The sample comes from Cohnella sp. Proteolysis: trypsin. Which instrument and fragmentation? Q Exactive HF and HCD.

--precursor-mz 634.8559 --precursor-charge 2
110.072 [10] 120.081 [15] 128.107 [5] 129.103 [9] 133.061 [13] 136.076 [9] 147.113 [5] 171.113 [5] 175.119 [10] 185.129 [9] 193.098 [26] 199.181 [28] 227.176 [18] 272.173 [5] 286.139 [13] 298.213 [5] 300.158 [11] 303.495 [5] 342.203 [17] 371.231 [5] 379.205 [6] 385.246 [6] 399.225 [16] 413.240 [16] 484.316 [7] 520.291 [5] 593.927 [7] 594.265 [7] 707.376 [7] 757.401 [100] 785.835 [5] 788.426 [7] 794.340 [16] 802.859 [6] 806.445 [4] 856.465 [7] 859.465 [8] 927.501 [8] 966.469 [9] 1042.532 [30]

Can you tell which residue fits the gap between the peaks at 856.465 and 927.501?
The gap comes to 71.036. The residue that fits is alanine (A), residue mass 71.037.

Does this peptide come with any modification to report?
The answer is no.

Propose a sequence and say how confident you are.
LLDAVPWEIGR
Chance of being right: 0.99
Runners-up: -

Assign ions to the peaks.
171.113 is AV internal; 175.119 is y1; 199.181 is a2; 227.176 is b2; 286.139 is DAV internal; 300.158 is LDA internal; 342.203 is b3; 379.205 is y6^2; 385.246 is a4; 399.225 is LDAV internal; 413.240 is b4; 757.401 is y6; 856.465 is y7; 927.501 is y8; 1042.532 is y9